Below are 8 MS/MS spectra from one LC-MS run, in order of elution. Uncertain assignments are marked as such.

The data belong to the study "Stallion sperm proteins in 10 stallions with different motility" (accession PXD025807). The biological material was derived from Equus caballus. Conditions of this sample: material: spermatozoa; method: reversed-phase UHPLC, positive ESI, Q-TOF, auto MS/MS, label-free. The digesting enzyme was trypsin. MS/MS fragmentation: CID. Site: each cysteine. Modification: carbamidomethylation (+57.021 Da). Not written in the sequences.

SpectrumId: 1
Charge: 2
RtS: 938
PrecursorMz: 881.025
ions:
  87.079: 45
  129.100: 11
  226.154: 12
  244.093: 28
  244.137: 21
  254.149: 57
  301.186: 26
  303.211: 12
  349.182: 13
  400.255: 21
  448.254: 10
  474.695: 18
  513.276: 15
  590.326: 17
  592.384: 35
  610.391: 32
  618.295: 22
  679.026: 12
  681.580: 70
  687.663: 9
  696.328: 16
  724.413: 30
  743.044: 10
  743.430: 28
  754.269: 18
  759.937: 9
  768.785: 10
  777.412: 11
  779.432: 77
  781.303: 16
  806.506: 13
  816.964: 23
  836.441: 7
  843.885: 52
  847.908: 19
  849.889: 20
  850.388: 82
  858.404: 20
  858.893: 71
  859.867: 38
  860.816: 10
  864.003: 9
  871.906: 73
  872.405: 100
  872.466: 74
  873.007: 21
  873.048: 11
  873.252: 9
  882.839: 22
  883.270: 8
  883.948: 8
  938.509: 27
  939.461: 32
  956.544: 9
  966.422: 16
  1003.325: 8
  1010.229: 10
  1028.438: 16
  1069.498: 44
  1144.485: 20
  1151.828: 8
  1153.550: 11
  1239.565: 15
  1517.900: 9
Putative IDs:
  LRNESNLKPVPIVGPK (prob. 0.90)
Interpreted peaks:
mz,ion
226.154,y2-18
301.186,y3
400.255,y4
513.276,b4
610.391,y6
806.506,y8
938.509,b8-17

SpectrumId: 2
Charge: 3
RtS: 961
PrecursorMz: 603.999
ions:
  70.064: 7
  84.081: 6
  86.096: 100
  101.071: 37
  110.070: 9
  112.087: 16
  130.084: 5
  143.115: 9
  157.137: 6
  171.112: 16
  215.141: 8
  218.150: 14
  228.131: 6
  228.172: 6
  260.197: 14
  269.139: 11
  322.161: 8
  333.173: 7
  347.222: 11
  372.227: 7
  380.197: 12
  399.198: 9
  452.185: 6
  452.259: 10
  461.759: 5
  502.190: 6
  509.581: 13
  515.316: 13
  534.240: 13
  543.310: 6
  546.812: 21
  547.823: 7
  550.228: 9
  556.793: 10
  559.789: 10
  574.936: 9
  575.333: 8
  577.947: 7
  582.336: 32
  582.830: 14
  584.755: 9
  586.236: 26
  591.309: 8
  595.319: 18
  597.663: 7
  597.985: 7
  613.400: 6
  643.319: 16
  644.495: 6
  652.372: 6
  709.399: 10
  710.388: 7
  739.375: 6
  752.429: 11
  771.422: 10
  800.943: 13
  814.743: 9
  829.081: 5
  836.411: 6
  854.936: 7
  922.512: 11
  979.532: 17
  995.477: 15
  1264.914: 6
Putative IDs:
  TLKAEVQVGLQPGQGER (prob. 0.60)
  other (prob. 0.40)
Interpreted peaks:
mz,ion
70.064,immonium P
84.081,immonium K-17
86.096,immonium L/I
101.071,immonium Q
112.087,immonium R-17
215.141,b2
322.161,y6^2+
515.316,a5
543.310,b5
575.333,b11-18^2+
597.985,precursor-18^3+
643.319,y6
652.372,b13-18^2+
752.429,b7-18

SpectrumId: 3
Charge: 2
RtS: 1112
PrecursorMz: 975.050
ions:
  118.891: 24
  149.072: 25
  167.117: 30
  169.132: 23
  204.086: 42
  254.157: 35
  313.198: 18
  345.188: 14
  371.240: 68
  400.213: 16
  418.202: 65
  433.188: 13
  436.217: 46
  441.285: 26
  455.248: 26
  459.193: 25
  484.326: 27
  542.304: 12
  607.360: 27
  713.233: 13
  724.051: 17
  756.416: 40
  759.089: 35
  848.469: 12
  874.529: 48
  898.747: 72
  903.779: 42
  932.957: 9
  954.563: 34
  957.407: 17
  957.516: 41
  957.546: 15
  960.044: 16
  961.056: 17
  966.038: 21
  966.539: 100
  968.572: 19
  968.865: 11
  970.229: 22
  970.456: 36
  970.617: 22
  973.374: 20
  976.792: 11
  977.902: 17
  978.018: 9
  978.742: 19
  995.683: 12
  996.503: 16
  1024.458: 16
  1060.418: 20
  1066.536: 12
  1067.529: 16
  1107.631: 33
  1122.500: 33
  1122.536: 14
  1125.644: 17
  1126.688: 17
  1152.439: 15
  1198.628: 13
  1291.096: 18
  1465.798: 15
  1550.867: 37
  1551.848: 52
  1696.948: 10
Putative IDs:
  RPSVALAEQNQVATLPVR (prob. 0.60)
  other (prob. 0.40)
Interpreted peaks:
mz,ion
254.157,b2
313.198,a3
371.240,y3
484.326,y4
607.360,b6-17
848.469,y16^2+
966.038,precursor-18^2+
966.539,precursor-17^2+
1107.631,y10-18
1125.644,y10
1465.798,b14

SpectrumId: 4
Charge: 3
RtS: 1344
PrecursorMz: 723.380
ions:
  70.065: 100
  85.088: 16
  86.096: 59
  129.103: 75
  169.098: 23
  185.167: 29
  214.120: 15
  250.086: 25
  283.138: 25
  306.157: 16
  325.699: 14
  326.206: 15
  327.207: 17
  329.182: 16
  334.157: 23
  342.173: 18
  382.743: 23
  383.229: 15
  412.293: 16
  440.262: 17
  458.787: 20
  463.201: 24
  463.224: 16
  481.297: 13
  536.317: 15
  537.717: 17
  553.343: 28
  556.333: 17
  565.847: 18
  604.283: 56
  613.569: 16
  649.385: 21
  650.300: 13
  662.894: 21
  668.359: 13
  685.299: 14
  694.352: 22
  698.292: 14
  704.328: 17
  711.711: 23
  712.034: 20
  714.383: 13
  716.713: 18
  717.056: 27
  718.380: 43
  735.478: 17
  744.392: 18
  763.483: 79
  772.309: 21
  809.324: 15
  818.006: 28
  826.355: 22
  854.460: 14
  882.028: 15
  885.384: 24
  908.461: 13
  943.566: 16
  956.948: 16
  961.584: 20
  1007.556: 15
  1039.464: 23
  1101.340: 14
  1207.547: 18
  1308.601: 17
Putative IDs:
  RPSVLPLPTPANVQYDGMGR (prob. 0.90)
Interpreted peaks:
mz,ion
70.065,immonium P
86.096,immonium L/I
283.138,internal PAN
325.699,b6^2+
440.262,b4
481.297,b9^2+
536.317,b5-17
553.343,b5
556.333,b11-18^2+
604.283,y11^2+
662.894,b13-18^2+
698.292,y6
763.483,b7
809.324,y7-17
826.355,y7
943.566,b9-18
961.584,b9
1039.464,y9
1207.547,y11
1308.601,y12

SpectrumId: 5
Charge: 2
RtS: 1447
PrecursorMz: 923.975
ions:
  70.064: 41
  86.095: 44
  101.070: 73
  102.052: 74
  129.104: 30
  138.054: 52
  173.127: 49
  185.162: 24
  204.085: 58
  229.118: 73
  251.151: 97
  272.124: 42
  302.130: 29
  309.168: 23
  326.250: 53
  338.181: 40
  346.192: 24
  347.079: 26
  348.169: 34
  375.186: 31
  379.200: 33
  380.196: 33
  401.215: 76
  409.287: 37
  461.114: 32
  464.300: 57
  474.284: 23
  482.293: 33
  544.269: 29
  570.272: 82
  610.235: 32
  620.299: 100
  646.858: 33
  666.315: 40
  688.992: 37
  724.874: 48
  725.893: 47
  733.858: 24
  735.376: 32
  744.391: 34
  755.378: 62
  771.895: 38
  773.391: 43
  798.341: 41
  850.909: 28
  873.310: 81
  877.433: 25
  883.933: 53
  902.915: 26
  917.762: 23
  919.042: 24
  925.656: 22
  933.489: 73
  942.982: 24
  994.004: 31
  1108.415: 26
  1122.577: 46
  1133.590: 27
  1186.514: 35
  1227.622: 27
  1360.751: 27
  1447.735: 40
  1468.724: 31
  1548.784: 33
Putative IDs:
  AAEKGYSVGDLLHEVMK (prob. 0.90)
Interpreted peaks:
mz,ion
86.095,immonium L/I
272.124,b3
620.299,b6
850.909,b16^2+
1122.577,y10-18
1227.622,y11
1447.735,y13

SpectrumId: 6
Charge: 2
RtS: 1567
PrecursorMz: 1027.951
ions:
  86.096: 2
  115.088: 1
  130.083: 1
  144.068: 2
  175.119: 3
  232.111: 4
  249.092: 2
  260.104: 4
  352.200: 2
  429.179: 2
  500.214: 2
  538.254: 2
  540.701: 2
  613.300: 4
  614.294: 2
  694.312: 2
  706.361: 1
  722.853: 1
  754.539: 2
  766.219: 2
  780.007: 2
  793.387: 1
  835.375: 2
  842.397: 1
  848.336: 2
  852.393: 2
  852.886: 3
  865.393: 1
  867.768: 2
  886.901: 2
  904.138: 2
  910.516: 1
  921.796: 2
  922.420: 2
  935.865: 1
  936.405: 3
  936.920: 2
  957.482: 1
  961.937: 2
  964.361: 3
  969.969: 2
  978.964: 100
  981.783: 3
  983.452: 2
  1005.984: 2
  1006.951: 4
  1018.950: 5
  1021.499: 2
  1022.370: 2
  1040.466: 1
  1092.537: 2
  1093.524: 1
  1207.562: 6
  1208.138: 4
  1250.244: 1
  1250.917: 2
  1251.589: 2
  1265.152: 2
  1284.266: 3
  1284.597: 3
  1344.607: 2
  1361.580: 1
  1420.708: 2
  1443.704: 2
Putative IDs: unknown

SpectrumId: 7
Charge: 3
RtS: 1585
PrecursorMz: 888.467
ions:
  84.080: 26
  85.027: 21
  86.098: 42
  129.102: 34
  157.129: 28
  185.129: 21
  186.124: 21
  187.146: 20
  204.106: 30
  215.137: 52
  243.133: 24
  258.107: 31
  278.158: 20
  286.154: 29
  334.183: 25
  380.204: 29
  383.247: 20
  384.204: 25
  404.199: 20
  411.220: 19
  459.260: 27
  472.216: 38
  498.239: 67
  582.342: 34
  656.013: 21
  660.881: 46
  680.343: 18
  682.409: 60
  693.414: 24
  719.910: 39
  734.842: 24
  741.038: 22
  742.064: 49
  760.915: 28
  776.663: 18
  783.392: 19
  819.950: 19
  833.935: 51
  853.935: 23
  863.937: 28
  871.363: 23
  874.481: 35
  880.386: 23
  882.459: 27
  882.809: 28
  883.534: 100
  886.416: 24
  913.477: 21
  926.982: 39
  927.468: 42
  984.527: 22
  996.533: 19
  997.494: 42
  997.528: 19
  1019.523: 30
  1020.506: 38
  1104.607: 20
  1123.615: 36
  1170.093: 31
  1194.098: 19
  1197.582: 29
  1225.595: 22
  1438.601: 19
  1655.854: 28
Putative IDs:
  LALFHVEQGKTLEEAADISLGYMK (prob. 0.90)
Interpreted peaks:
mz,ion
84.080,immonium K-17
86.098,immonium L/I
129.102,y1-18
185.129,b2
258.107,internal AAD
278.158,y2
384.204,internal FHV
498.239,y4
582.342,b5
660.881,b12-17^2+
680.343,y6-18
833.935,b15^2+
882.459,precursor-18^3+
926.982,b17^2+
927.468,y17^2+
997.494,y9
1123.615,b10
1197.582,y11

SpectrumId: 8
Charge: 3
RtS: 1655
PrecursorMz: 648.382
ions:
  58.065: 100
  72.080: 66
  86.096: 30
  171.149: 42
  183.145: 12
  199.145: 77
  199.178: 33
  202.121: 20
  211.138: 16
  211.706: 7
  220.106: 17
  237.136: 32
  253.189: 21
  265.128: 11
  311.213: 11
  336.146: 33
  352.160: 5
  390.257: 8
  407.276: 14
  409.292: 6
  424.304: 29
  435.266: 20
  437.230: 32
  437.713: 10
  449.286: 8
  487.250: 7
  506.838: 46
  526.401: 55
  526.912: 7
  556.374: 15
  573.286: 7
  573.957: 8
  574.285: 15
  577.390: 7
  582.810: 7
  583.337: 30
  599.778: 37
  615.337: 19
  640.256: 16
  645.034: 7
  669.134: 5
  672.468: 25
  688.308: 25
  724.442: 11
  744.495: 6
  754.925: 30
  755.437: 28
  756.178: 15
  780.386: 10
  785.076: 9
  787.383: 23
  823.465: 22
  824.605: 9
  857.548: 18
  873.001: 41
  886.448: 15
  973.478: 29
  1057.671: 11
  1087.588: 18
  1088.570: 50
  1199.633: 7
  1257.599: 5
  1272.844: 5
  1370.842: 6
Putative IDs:
  VVVHPLVLLSVVDHFNR (prob. 0.99)
Interpreted peaks:
mz,ion
72.080,immonium V
86.096,immonium L/I
171.149,a2
199.145,b2
336.146,y5-17^2+
352.160,internal VDH
407.276,a4
435.266,b4
487.250,y8^2+
573.286,y4
688.308,y5
754.925,y13^2+
787.383,y6
823.465,y14^2+
857.548,b8
873.001,y15^2+
886.448,y7
973.478,y8
1057.671,b10
1199.633,y10
1370.842,b13